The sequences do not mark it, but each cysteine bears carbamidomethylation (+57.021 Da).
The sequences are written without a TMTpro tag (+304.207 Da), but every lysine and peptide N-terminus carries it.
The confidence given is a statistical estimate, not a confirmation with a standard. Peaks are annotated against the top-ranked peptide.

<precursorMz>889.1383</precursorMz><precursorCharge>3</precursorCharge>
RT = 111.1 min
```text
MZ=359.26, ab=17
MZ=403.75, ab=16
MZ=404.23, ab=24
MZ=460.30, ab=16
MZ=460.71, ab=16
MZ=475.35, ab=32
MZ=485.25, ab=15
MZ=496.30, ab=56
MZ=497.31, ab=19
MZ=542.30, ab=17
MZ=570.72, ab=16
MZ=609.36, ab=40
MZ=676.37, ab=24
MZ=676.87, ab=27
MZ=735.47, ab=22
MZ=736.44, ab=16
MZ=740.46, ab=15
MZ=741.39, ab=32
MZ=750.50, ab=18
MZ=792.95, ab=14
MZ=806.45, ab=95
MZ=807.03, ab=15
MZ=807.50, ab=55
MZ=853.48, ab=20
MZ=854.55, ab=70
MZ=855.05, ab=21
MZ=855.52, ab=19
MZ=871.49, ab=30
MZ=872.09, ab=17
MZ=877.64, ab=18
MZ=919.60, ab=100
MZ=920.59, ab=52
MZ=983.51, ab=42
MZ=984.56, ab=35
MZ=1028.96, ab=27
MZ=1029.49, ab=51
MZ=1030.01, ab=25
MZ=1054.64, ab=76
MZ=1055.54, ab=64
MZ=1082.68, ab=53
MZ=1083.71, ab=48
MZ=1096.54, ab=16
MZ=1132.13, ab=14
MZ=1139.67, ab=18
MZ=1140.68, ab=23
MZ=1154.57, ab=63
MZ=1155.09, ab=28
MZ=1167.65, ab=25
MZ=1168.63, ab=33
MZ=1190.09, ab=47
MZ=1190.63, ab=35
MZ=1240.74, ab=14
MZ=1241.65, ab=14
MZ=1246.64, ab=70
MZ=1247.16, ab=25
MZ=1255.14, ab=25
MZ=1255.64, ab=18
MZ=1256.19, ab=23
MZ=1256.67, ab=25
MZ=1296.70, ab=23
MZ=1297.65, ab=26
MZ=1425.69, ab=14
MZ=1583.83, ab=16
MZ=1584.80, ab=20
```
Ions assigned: 359.26 -> y3, 403.75 -> b5^2, 404.23 -> b1, 460.30 -> b6^2, 475.35 -> b2, 496.30 -> y4, 497.31 -> y4 M+1, 609.36 -> y5, 676.37 -> b10-H2O^2, 735.47 -> b4, 740.46 -> y6, 806.45 -> b12^2 or b5, 854.55 -> y7, 919.60 -> b6, 920.59 -> b6 M+1, 983.51 -> y8, 1029.49 -> b16^2, 1054.64 -> y9, 1055.54 -> y9 M+1, 1082.68 -> b7, 1096.54 -> y19^2, 1139.67 -> b8, 1154.57 -> b18^2, 1167.65 -> y10, 1190.09 -> b19^2, 1240.74 -> b9, 1246.64 -> b20^2, 1296.70 -> y11, 1425.69 -> y12, 1583.83 -> y14
Plausible peptides:
1) VAPYALYGTEELAENMLHALR (prob. 99%)
PTMs: only the fixed ones | Calculated mass: 2664.3906 Da | Precursor error: +0.9 ppm | Share of listed intensity explained: 60% | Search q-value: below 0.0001 | Taxon: Streptomyces formicae | Neutral mass: 2664.393 Da | Residues whose order the peaks leave open: P3-Y4

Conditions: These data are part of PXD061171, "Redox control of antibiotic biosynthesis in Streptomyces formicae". The sample originates from Streptomyces formicae. Recorded for this sample: material: whole-cell biomass; medium: SFM agar; time: 5 days growth. Digested with trypsin. The spectra come from Orbitrap Eclipse, and fragmentation was by CID. Fragment masses are of low resolution, good to about 0.5 m/z.